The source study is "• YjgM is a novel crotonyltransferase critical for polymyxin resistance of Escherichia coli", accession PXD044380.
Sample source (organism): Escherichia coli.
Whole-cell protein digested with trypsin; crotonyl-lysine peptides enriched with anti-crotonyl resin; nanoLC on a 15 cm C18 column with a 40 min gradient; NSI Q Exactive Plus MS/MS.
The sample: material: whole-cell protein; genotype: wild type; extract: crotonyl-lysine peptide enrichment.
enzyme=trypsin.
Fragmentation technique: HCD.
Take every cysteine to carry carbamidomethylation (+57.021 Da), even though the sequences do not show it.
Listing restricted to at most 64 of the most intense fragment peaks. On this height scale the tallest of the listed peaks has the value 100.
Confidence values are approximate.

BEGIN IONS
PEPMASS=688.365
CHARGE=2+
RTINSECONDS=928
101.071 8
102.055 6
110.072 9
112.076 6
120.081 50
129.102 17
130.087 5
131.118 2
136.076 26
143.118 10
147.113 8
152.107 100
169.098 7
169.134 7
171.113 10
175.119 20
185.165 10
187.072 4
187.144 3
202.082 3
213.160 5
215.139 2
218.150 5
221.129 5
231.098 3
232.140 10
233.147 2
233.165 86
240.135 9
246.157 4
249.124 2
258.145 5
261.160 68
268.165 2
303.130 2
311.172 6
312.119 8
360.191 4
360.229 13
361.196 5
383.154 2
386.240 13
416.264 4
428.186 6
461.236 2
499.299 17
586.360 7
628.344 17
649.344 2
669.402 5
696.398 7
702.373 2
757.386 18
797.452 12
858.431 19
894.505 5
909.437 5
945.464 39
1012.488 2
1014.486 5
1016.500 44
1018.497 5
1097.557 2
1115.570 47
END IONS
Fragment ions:
y_1 175.119
y_2 246.157
y_4 499.299
y_5 628.344
y_6 757.386
y_7 858.431
y_8 945.464
y_9 1016.500
y_10 1115.570
b_2 261.160
b_3 360.229
y_10-H2O 1097.557
a_2 233.165
VA-CO internal 143.118
VA internal 171.113
IV-CO internal 185.165
EG internal 187.072
IV internal 213.160
TE internal 231.098
VAS-H2O internal 240.135
VAS internal 258.145
K(cr)A internal 268.165
imm. E 102.055
imm. F 120.081
Sequence: FIVASTEEGK(cr)AR (confidence 90%)
Modified residues: crotonylation on K10 | Molecular formula: C61H98N16O20 | Calculated mass: 1374.7143 Da | Cleavages seen: 9 of 11 | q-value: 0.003 | Peptide ends: one end was not made by the enzyme | Residues whose order the peaks leave open: F1-I2, G9-K10